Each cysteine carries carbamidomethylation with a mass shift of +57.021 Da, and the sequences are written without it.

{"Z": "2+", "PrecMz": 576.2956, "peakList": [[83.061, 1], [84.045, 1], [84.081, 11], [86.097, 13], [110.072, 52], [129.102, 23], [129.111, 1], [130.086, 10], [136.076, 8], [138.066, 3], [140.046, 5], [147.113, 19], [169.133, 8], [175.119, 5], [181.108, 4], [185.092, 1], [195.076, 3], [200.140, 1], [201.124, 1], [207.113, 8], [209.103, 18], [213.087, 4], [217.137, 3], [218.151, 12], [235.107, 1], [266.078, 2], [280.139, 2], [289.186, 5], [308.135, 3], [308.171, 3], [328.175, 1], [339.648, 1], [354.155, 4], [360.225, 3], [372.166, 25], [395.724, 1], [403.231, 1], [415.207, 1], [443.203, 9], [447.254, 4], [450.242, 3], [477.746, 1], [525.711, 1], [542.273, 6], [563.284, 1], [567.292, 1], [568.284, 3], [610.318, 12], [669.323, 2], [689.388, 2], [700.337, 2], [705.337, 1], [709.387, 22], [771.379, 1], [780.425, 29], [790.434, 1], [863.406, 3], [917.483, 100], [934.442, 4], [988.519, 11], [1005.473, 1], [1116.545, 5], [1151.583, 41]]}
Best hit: YAHAVYSAAAK
Conf.: confident
PTMs: none | Elemental formula: C53H78N14O15 | Monoisotopic mass: 1150.5771 Da | Precursor error: -0.4 ppm | Bond coverage: 10 of 10 | Precursor neutral mass: 1150.577 Da | Order not shown by the fragments: none
Fragment matches: 917.483 -> y9, 110.072 -> imm H, 1151.583 -> prec, 780.425 -> y8, 372.166 -> b3, 129.102 -> y1-18, 709.387 -> y7, 147.113 -> y1, 209.103 -> int(AH), 218.151 -> y2, 610.318 -> y6, 988.519 -> y10, 84.081 -> imm K-17, 130.086 -> y1-17, 443.203 -> b4, 207.113 -> a2, 136.076 -> imm Y, 542.273 -> b5, 289.186 -> y3, 354.155 -> b3-18, 181.108 -> int(AH-28), 934.442 -> b9, 447.254 -> y5, 450.242 -> y9-18^2, 863.406 -> b8, 360.225 -> y4, 308.171 -> int(HAV), 280.139 -> int(AHA), 705.337 -> b6, 235.107 -> b2, 1005.473 -> b10, 200.140 -> y2-18, 567.292 -> prec-18^2, 201.124 -> y2-17, 415.207 -> a4

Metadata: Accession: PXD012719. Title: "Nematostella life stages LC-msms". Material from Nematostella vectensis was analysed. The proteins had been digested by trypsin. Acquisition was done on Q Exactive. Fragments with a clear isotope pattern were recalculated as singly charged ions.